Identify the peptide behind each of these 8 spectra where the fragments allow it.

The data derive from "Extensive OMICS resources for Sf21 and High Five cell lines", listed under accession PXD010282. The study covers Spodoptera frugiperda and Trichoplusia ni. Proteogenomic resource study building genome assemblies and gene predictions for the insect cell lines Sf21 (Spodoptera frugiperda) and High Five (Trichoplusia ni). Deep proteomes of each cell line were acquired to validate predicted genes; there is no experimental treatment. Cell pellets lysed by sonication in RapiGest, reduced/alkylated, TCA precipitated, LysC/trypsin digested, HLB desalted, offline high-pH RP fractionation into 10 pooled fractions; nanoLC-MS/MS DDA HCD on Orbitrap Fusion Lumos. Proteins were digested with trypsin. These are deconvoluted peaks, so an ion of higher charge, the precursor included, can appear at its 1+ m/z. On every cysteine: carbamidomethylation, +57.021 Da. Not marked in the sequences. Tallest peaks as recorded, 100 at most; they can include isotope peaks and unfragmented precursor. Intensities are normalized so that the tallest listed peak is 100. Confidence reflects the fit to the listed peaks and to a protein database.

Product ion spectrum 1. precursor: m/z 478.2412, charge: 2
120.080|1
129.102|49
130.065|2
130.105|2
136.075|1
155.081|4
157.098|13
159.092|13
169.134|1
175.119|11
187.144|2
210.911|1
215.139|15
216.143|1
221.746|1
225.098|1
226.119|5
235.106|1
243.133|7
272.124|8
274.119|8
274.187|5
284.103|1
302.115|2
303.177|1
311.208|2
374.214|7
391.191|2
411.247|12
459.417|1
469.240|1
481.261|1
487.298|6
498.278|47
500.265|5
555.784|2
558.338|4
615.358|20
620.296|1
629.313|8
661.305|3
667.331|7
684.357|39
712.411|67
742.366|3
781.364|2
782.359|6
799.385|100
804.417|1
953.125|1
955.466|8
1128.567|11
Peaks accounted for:
ion	m/z
y(1)	175.119
y(2)	274.187
y(3)	411.247
y(4)	498.278
y(5)	684.357
y(6)	799.385
b(2)	157.098
b(3)	272.124
b(7)	781.364
y(5)-NH3	667.331
y(6)-NH3	782.359
a(2)	129.102
precursor-H2O^2	469.240
int(SH)	225.098
int(WS)	274.119
int(DW)	302.115
imm(W)	159.092
a(2) M+1	130.105
ID: GVDWSHVR
How sure: near certain
Cleavages seen: 6 of 7

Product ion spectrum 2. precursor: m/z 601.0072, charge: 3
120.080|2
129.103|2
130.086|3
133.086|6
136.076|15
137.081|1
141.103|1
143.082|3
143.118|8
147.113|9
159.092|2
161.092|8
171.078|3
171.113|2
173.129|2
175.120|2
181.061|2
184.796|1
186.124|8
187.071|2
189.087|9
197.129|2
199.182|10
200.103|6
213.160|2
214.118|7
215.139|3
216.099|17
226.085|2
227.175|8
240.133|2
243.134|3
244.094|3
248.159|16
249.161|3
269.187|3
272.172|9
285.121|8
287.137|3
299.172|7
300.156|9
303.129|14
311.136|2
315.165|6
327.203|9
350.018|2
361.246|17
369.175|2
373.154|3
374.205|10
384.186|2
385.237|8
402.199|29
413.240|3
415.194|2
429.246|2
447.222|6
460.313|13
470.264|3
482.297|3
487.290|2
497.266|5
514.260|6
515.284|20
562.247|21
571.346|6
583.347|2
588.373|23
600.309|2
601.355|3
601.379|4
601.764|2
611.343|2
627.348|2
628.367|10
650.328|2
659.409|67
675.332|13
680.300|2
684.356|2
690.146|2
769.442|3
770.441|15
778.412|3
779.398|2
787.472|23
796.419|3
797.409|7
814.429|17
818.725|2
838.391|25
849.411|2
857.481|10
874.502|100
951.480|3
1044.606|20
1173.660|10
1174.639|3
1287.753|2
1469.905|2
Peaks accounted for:
ion	m/z
y(1)	147.113
y(2)	248.159
y(3)	361.246
y(4)	460.313
y(5)	588.373
y(6)	659.409
y(7)	787.472
y(8)	874.502
y(10)	1044.606
y(11)	1173.660
b(2)	189.087
b(3)	303.129
b(4)	402.199
b(5)	515.284
b(6)	628.367
b(8)	814.429
y(1)-H2O	129.103
y(1)-NH3	130.086
y(5)-NH3	571.346
y(7)-NH3	770.441
y(7)-H2O^2	385.237
y(8)-NH3^2	429.246
b(2)-H2O	171.078
b(3)-H2O	285.121
b(4)-H2O	384.186
b(6)-NH3	611.343
b(8)-H2O	796.419
b(8)-NH3	797.409
a(2)	161.092
a(4)	374.205
a(5)	487.290
int(GI-CO)	143.118
int(GI)	171.113
int(NV-CO)	186.124
int(EG)	187.071
int(LT-H2O)	197.129
int(LL-CO)	199.182
int(QA)	200.103
int(VL)	213.160
int(NV)	214.118
int(LT)	215.139
int(TN)	216.099
int(LL)	227.175
int(LE)	243.134
int(SQA)	287.137
int(AQV)	299.172
int(LEG)	300.156
int(TNV)	315.165
int(NVL)	327.203
int(LLEG)	413.240
int(SQAQ)	415.194
y(2) M+1	249.161
ID: STNVLLEGISQAQVLTK
How sure: near certain
Cleavages seen: 15 of 16

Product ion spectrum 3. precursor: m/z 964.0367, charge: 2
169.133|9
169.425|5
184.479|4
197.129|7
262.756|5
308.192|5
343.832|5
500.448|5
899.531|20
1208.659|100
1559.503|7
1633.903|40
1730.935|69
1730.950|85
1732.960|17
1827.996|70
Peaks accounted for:
ion	m/z
y(8)	899.531
y(11)	1208.659
y(16)	1633.903
y(17)	1730.950
y(18)	1827.996
b(2)	197.129
a(2)	169.133
ID: VPPPSLGAPPDSLSPVQLR
How sure: very likely
Cleavages seen: 5 of 18

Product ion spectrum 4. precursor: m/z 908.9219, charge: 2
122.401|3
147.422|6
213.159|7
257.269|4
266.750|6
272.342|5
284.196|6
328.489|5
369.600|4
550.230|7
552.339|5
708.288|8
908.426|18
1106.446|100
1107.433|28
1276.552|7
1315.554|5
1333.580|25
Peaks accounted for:
ion	m/z
y(5)	550.230
y(7)	708.288
y(11)	1106.446
y(13)	1276.552
y(14)	1333.580
b(2)	213.159
b(3)	284.196
y(14)-H2O	1315.554
ID: LVAAEGGLPGEDSACGGEK
How sure: very likely
Cleavages seen: 7 of 18 | Source protein: Uncharacterized protein LOC113503122 (LOC113503122, A0A7E5WK74) | Protein's organism: Trichoplusia ni

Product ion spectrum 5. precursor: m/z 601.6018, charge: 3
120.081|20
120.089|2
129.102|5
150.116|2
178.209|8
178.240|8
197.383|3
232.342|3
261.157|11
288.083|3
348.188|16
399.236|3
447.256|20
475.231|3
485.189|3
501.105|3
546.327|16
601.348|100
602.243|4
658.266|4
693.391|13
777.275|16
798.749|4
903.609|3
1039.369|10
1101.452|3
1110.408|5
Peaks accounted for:
ion	m/z
y(2)	261.157
y(3)	348.188
y(1)-H2O	129.102
imm(F)	120.081
ID: KFMEYSSSSSYASSNK
How sure: toss-up

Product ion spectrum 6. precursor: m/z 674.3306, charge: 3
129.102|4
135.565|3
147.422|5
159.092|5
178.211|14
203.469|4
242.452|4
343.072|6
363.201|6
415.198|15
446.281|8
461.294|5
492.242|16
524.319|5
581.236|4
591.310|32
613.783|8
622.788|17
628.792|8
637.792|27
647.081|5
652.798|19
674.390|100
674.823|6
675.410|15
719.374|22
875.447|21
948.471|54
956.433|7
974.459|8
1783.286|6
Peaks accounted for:
ion	m/z
y(3)	363.201
y(4)	492.242
y(5)	591.310
y(6)	719.374
y(8)	948.471
b(9)	974.459
b(9)-H2O	956.433
ID: KLDESAENSVTQQVESTR
How sure: very likely
Cleavages seen: 6 of 17 | Source protein: Trimethylguanosine synthase (LOC113497567, A0A7E5VXW6) | Protein's organism: Trichoplusia ni

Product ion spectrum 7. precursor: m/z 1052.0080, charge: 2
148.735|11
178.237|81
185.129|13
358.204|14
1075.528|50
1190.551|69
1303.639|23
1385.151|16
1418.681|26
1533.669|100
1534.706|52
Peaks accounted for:
ion	m/z
y(9)	1075.528
y(10)	1190.551
y(11)	1303.639
y(12)	1418.681
y(13)	1533.669
b(2)	185.129
ID: ALGTNIDDLDTAELEDELR
How sure: very likely
Cleavages seen: 6 of 18 | Source protein: Charged multivesicular body protein 7 isoform X1 (LOC113492259, A0A7E5VB27) | Protein's organism: Trichoplusia ni

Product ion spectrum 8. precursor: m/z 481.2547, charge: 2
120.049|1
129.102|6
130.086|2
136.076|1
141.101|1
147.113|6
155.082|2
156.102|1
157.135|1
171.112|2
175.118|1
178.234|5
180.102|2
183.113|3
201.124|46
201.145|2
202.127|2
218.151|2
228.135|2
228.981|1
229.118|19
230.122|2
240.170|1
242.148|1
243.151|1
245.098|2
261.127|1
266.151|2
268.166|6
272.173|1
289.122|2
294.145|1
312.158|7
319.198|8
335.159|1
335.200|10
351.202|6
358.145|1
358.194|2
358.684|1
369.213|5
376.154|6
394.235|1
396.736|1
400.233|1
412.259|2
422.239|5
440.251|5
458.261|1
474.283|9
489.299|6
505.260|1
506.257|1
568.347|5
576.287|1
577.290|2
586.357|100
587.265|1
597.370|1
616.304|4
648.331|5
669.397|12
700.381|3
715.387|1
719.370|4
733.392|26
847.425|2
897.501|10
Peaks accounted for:
ion	m/z
y(1)	147.113
y(2)	218.151
y(3)	319.198
y(5)	489.299
y(6)	586.357
y(7)	733.392
b(2)	229.118
b(3)	376.154
y(1)-H2O	129.102
y(1)-NH3	130.086
y(6)-H2O	568.347
y(7)-CH4SO	669.397
y(7)-H2O	715.387
y(7)-H2O^2	358.194
y(7)-NH3^2	358.684
b(3)-CH4SO	312.158
b(3)-H2O	358.145
a(2)	201.124
int(PG)	155.082
int(GL)	171.112
int(M[+15.9949]P)	245.098
int(LM[+15.9949])	261.127
int(PGL)	268.166
int(PGLT)	369.213
int(PGLTA)	440.251
a(2) M+1	202.127
b(2) M+1	230.122
ID: DLM[+15.9949]PGLTAK
How sure: near certain
Cleavages seen: 6 of 8